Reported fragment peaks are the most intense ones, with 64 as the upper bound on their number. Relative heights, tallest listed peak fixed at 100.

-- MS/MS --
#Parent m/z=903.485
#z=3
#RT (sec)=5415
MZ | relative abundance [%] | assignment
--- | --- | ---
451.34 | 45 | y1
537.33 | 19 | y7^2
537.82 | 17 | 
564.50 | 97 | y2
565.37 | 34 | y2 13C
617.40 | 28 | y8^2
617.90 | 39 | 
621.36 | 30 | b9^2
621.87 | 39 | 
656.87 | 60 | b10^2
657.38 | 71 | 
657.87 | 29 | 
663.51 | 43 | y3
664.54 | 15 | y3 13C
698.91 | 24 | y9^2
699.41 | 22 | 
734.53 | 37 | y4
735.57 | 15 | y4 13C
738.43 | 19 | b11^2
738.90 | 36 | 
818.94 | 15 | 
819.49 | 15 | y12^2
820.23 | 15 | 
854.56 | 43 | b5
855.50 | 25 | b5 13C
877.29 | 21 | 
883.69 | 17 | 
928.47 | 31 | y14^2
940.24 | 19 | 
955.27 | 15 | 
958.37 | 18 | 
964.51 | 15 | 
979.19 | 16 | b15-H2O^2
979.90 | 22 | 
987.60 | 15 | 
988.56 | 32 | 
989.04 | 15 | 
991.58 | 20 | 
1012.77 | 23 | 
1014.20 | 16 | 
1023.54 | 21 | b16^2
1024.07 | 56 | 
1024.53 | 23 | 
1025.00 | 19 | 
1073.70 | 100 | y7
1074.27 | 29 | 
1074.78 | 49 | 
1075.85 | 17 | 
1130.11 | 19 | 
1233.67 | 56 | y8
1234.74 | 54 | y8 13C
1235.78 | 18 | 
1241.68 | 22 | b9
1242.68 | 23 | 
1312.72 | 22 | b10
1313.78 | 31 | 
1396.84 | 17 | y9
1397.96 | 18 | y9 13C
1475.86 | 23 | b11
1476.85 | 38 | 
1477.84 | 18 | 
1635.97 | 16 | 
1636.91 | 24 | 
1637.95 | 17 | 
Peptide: (tmtpro)-SSYLVGC(cam)GIAYC(cam)PNQAVLK(tmtpro)
Assignment confidence: almost certain
Runners-up: n/a
Molecular formula: C108[13C]14H196N26[15N]4O34S2
Explained intensity: 50%
Cleavages seen: 10 of 18
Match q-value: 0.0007
Cleavage: one end was not made by the enzyme
Order not fixed by the main ion series: S1-V5, G6-C7, G8-I9, P13-Q15

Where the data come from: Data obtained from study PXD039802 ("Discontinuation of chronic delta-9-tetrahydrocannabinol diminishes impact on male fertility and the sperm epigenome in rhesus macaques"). The biological material was derived from Macaca mulatta. Sample details: run type: fraction series; material: seminal fluid; mixed conditions: pre-THC, moderate THC, heavy THC and post-discontinuation samples plus pooled reference. Proteins were cut into peptides with trypsin. The peptides were measured on Orbitrap Fusion. Expect fragment mass errors of up to 0.5 m/z.